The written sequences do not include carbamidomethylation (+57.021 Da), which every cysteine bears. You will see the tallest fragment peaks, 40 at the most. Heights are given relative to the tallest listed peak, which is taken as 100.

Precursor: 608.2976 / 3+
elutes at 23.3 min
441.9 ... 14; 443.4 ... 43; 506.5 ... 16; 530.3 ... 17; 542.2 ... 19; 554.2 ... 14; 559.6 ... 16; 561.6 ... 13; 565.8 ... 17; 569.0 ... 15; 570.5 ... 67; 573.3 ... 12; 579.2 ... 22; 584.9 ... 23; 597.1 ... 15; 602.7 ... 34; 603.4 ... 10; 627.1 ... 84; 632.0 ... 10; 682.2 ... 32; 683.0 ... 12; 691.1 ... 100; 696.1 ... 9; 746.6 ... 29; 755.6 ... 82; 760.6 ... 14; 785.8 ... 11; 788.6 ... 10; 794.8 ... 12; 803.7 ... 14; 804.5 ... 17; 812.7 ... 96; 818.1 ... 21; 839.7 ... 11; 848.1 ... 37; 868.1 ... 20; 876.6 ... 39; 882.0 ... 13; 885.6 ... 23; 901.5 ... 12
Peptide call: AGANEQIQEHADRLDR (99%)
Chemical formula: C73H119N27O28
Theoretical neutral mass: 1821.8718 Da
Intensity explained: 57%
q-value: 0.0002
Measured neutral mass: 1821.871 Da
Labelled peaks: b(5) 443.4; y(8)^2 506.5; y(4) 559.6; y(9)^2 570.5; precursor-H2O^3 602.7; y(10)^2 627.1; y(11)^2 691.1; y(12)^2 755.6; y(13)^2 or b(8) 812.7; y(14)^2 848.1; y(15)^2 876.6

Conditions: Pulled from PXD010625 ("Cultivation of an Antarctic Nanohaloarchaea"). Recorded for this sample: run type: fraction series; organism: Candidatus Nanohaloarchaeum antarcticus with Halorubrum lacusprofundi (enrichment co-culture); material: cells (whole cell protein extract); extract: SDS-PAGE gel slice, in-gel trypsin digest; fraction: gel slice 52-95 kDa. The protease used was trypsin. The mass spectrometer used for acquisition was Orbitrap Fusion Lumos. The fragment scans are low resolution (about ±0.5 m/z).